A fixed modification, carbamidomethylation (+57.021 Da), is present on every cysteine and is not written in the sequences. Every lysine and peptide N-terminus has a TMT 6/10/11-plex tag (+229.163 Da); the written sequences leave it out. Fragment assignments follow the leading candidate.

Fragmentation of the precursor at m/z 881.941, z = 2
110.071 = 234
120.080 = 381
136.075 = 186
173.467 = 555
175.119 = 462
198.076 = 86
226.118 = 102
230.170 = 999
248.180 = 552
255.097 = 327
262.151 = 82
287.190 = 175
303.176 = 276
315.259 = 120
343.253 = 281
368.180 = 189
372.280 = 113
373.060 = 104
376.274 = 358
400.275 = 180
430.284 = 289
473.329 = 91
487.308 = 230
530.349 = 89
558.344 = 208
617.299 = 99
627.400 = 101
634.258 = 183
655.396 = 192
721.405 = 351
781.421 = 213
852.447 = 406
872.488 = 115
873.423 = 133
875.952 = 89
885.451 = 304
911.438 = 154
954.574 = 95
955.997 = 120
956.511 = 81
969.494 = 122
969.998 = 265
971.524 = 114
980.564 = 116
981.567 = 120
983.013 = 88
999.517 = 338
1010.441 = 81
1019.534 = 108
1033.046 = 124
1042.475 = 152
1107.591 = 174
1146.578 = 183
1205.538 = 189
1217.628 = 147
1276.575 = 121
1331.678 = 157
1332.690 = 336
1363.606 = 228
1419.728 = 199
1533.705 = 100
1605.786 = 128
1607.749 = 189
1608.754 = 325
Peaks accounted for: 175.12 (y_1); 303.18 (y_2); 617.30 (y_5); 911.44 (y_7); 1042.48 (y_8); 1205.54 (y_9); 1276.58 (y_10); 1363.61 (y_11); 287.19 (b_1); 400.28 (b_2); 487.31 (b_3); 558.34 (b_4); 721.41 (b_5); 852.45 (b_6); 999.52 (b_7); 1146.58 (b_8); 1217.63 (b_9); 372.28 (a_2); 530.35 (a_4); 971.52 (a_7); 873.42 (prec-NH3²⁺); 120.08 (immonium F); 136.08 (immonium Y); 230.17 (intact tag)
Call: GLSAYMFFANEQR (near certain)
Mods: only the fixed ones
Molecular formula: C77[13C]4H120N19[15N]O22S
Monoisotopic mass: 1761.8711 Da
Matched intensity: 44%
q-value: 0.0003
Neutral mass: 1761.867 Da
Order not shown by the fragments: N10-E11

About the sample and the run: Sample organism: Thermochaetoides thermophila. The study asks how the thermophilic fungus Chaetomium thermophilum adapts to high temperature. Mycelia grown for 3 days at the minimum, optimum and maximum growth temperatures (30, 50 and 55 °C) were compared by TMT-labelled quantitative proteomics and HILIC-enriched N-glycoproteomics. Experimental condition: strain: CGMCC 3.17990; material: mycelium; medium: CCM medium; time: 3 days growth; temperature: 30, 50 and 55 °C mixed in one TMT set; fraction: 6. Proteins were digested with trypsin. Recorded with HCD fragmentation (instrument: Q Exactive Plus).